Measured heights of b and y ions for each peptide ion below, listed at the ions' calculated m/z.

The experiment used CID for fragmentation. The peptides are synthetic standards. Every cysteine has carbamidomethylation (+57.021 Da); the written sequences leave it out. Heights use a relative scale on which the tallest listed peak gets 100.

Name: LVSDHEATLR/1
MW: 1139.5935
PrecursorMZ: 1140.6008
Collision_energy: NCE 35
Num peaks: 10
460.288 9 y4
552.278 2 b5
589.330 1 y5
681.320 3 b6
726.389 100 y6
752.357 6 b7
841.416 2 y7
853.405 5 b8
928.448 1 y8
966.489 59 b9

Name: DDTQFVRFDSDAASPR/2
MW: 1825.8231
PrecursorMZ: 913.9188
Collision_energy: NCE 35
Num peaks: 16
483.220 1 y9^2
501.278 36 y5
607.236 2 b5
703.337 21 y7
798.892 100 y14^2
818.364 2 y8
856.405 35 y15^2
862.405 2 b7
965.432 5 y9
1009.474 3 b8
1124.501 21 b9
1211.533 3 b10
1326.560 34 b11
1397.597 1 b12
1468.634 2 b13
1555.666 3 b14

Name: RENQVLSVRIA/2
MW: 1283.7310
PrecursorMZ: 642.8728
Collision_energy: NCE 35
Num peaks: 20
286.151 3 b2
314.164 1 b5^2
359.240 3 y3
400.194 3 b3
414.222 3 b7^2
458.309 5 y4
500.301 2 y9^2
528.253 26 b4
541.807 100 b9^2
545.341 7 y5
598.349 29 b10^2
627.321 20 b5
658.425 10 y6
740.405 31 b6
757.493 8 y7
827.437 14 b7
885.552 6 y8
926.505 19 b8
999.595 15 y9
1128.637 11 y10

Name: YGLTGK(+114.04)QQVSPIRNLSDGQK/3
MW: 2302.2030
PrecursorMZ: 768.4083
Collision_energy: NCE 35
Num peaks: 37
221.092 2 b2
332.193 24 y3
334.176 5 b3
435.224 5 b4
447.220 2 y4
459.244 2 y8^2
492.245 1 b5
515.786 1 y9^2
534.252 4 y5
564.312 20 y10^2
607.828 57 y11^2
637.330 2 b11^2
647.336 3 y6
657.362 65 y12^2
721.392 20 y13^2
734.383 13 b6
761.379 1 y7
785.421 35 y14^2
828.944 2 b14^2
862.442 6 b7
885.487 5 b15^2
906.490 16 y15^2
917.480 3 y8
929.003 3 b16^2
935.000 52 y16^2
985.524 100 y17^2
986.516 78 b17^2
990.500 5 b8
1015.027 2 b18^2
1030.564 1 y9
1042.066 5 y18^2
1070.577 15 y19^2
1079.056 9 b19^2
1089.569 10 b9
1127.617 2 y10
1176.601 3 b10
1214.649 3 y11

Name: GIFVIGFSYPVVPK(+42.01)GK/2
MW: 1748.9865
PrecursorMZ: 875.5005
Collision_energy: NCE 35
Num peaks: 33
318.181 5 b3
374.240 3 y3
417.250 8 b4
465.276 4 y8^2
471.293 100 y4
530.334 11 b5
570.361 8 y5
582.327 4 y10^2
587.355 13 b6
610.837 5 y11^2
667.379 4 y12^2
669.429 3 y6
716.914 11 y13^2
734.424 33 b7
766.482 77 y7
773.937 8 b14^2
790.448 14 y14^2
802.448 13 b15^2
821.456 33 b8
846.990 15 y15^2
929.545 37 y8
984.519 16 b9
1016.578 36 y9
1081.572 6 b10
1163.646 16 y10
1180.640 7 b11
1220.667 28 y11
1279.708 73 b12
1333.751 10 y12
1376.761 3 b13
1432.820 3 y13
1546.867 4 b14
1603.888 7 b15

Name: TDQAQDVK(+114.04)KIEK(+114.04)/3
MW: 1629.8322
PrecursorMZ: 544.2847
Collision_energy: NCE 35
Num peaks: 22
217.082 7 b2
261.156 18 y1
316.192 2 y4^2
345.140 15 b3
390.198 5 y2
416.178 4 b4
437.261 13 y5^2
486.795 41 y6^2
500.738 34 b8^2
503.282 9 y3
564.786 2 b9^2
608.338 10 y8^2
621.328 12 b10^2
631.377 9 y4
643.857 100 y9^2
659.263 14 b6
685.849 25 b11^2
707.886 25 y10^2
758.332 12 b7
765.400 47 y11^2
873.515 4 y5
1000.469 2 b8

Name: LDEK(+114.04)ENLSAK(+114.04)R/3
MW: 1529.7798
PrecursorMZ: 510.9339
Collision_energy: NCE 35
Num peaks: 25
175.119 3 y1
229.118 14 b2
244.651 3 y3^2
288.167 11 y4^2
344.709 8 y5^2
358.161 4 b3
401.730 7 y6^2
417.257 13 y2
422.196 7 b6^2
466.251 7 y7^2
478.738 30 b7^2
488.294 40 y3
522.254 3 b8^2
557.772 3 b9^2
575.326 100 y4
587.320 13 y8^2
600.299 4 b4
651.842 39 y9^2
678.841 5 b10^2
688.410 8 y5
709.355 27 y10^2
729.341 9 b5
802.453 2 y6
843.384 12 b6
956.468 4 b7

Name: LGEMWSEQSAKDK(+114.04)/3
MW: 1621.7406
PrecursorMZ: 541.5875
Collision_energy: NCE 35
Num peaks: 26
171.113 9 b2
252.642 2 y3^2
261.156 7 y1
300.155 11 b3
331.677 6 y5^2
376.183 2 y2
395.706 11 y6^2
431.196 14 b4
460.228 6 y7^2
504.278 100 y3
575.315 21 y4
596.783 30 y9^2
617.275 25 b5
624.290 30 b11^2
662.347 49 y5
681.803 15 b12^2
704.307 9 b6
726.825 33 y11^2
755.336 74 y12^2
790.405 8 y6
833.350 7 b7
919.448 4 y7
961.408 5 b8
1006.480 1 y8
1048.440 2 b9
1247.573 2 b11

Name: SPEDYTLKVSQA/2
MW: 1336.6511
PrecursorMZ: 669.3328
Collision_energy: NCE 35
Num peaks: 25
218.114 9 y2
305.146 23 y3
314.135 14 b3
373.724 2 y7^2
404.214 22 y4
429.162 47 b4
455.256 3 y8^2
467.729 3 b8^2
517.264 12 b9^2
532.309 93 y5
560.780 10 b10^2
577.290 10 y10^2
592.225 51 b5
624.809 100 b11^2
625.817 56 y11^2
645.393 59 y6
693.273 27 b6
746.441 97 y7
806.357 59 b7
909.504 64 y8
934.452 44 b8
1024.531 44 y9
1033.520 99 b9
1120.552 66 b10
1153.573 21 y10

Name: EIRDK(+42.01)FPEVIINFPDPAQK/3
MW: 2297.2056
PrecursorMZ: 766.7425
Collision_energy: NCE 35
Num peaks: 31
275.171 2 y2
401.708 1 y7^2
443.261 17 y4
515.272 6 y9^2
529.269 1 b8^2
558.288 3 y5
571.814 3 y10^2
578.803 27 b9^2
621.348 7 y11^2
635.346 57 b10^2
655.341 80 y6
684.367 2 b5
691.888 43 b11^2
734.396 9 y13^2
748.909 42 b12^2
802.409 23 y7
822.443 100 b13^2
831.436 7 b6
870.970 5 b14^2
916.452 40 y8
928.489 19 b7
1012.528 22 b17^2
1028.547 2 y17^2
1029.536 15 y9
1057.531 3 b8
1076.557 21 b18^2
1085.089 1 y18^2
1142.620 4 y10
1156.600 8 b9
1269.684 7 b10
1382.768 2 b11

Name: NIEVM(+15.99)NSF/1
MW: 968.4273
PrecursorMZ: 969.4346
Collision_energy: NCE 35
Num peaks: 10
357.177 8 b3
367.161 2 y3
456.245 13 b4
514.197 51 y4
603.281 30 b5
613.265 45 y5
717.324 24 b6
742.308 28 y6
804.356 100 b7
855.392 9 y7

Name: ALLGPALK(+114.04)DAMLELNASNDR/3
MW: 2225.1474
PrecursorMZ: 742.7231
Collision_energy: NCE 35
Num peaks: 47
246.114 3 y4^2
281.633 2 y5^2
290.146 11 y2
298.213 15 b3
338.654 2 y6^2
355.234 10 b4
395.196 4 y7^2
404.189 25 y3
439.777 4 b8^2
452.287 5 b5
459.717 3 y8^2
491.221 68 y4
497.290 7 b9^2
516.259 11 y9^2
523.324 15 b6
562.258 44 y5
581.780 9 y10^2
598.329 13 b11^2
617.298 6 y11^2
636.408 30 b7
654.871 17 b12^2
674.812 14 y12^2
676.301 100 y6
719.392 50 b13^2
775.934 32 b14^2
789.385 47 y7
795.881 23 y13^2
832.956 32 b15^2
852.423 8 y14^2
868.474 43 b16^2
878.546 8 b8
887.941 5 y15^2
911.990 12 b17^2
918.428 35 y8
936.468 40 y16^2
964.978 40 y17^2
969.012 14 b18^2
993.573 10 b9
1021.520 40 y18^2
1026.525 11 b19^2
1031.512 12 y9
1064.610 4 b10
1078.062 3 y19^2
1162.552 2 y10
1195.650 8 b11
1308.734 4 b12
1437.777 3 b13